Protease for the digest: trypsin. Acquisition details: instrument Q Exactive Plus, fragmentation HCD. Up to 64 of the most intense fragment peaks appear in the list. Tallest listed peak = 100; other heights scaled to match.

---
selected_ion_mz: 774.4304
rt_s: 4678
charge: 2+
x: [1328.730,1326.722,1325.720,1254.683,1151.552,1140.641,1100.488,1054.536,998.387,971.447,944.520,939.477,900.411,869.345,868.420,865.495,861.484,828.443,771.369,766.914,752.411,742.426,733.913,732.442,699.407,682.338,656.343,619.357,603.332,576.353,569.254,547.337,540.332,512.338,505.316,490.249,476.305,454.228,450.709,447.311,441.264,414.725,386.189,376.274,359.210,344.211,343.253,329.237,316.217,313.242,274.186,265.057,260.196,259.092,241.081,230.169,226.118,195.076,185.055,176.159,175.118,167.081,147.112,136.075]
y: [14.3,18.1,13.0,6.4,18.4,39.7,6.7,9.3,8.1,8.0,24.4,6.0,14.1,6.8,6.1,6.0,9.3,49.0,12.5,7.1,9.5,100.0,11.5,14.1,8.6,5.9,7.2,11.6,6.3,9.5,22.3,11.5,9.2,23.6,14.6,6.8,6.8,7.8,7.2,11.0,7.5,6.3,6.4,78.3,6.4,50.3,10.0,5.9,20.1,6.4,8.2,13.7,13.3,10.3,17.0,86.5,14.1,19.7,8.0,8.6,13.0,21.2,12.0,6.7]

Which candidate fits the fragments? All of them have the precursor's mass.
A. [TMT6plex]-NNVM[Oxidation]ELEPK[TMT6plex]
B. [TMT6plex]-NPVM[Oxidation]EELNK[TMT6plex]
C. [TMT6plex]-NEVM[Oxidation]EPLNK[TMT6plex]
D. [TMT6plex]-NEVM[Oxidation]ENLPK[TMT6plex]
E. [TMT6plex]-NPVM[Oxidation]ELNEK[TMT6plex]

The peptide is [TMT6plex]-NPVM[Oxidation]ELNEK[TMT6plex] (E).

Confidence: 0.99
Annotation: {"230.169": "tag ion", "316.217": "a1", "344.211": "b1", "376.274": "y1", "441.264": "b2", "505.316": "y2", "512.338": "a3", "540.332": "b3", "619.357": "y3", "732.442": "y4", "742.426": "p-CH4SO 2+", "752.411": "b5-CH4SO", "861.484": "y5", "865.495": "b6-CH4SO", "944.520": "y6-CH4SO", "1140.641": "y8-CH4SO"}